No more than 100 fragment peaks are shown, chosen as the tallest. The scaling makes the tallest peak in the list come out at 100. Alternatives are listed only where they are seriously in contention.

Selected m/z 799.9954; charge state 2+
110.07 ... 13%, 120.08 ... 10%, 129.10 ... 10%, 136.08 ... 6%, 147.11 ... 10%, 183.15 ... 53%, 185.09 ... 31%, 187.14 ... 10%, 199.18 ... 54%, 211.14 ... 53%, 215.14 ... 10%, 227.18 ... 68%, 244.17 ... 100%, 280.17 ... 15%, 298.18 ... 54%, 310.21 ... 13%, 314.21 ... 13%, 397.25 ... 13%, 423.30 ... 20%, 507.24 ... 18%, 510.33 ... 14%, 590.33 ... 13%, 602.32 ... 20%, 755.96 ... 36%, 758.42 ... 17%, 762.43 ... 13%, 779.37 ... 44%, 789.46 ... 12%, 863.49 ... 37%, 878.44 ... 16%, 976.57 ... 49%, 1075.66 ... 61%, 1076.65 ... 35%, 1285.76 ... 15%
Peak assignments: y1 at 147.11 | y2 at 244.17 | y6 at 762.43 | y7 at 863.49 | y8 at 976.57 | y9 at 1075.66 | y11 at 1285.76 | b2 at 227.18 | b3 at 314.21 | y1-H2O at 129.10 | a2 at 199.18 | int(PI-CO) at 183.15 | int(SP) at 185.09 | int(LT-CO) at 187.14 | int(PI) at 211.14 | int(LT) at 215.14 | int(LSP-H2O) at 280.17 | int(LSP) at 298.18 | int(PIV) at 310.21 | int(SPIV) at 397.25 | int(PIVL) at 423.30 | int(TIEY) at 507.24 | immonium Y at 136.08
Likeliest peptide: ILSPIVLTIEYIPK - near certain, 99%
Elemental formula: C78H131N15O20
Monoisotopic mass: 1597.9695 Da
Mass error: +4.2 ppm
Share of listed intensity explained: 76%
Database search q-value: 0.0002
Organism: Dictyostelium discoideum
Neutral mass: 1597.976 Da
Order not shown by the fragments: P4-I5, I9-I12

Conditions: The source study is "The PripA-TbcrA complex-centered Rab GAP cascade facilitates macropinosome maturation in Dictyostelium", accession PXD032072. The sample is from Dictyostelium discoideum. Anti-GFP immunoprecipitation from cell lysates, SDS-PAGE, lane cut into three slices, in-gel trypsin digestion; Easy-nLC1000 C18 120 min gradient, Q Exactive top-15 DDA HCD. The proteins had been digested by trypsin. MS2 spectra: HCD, acquired on Q Exactive.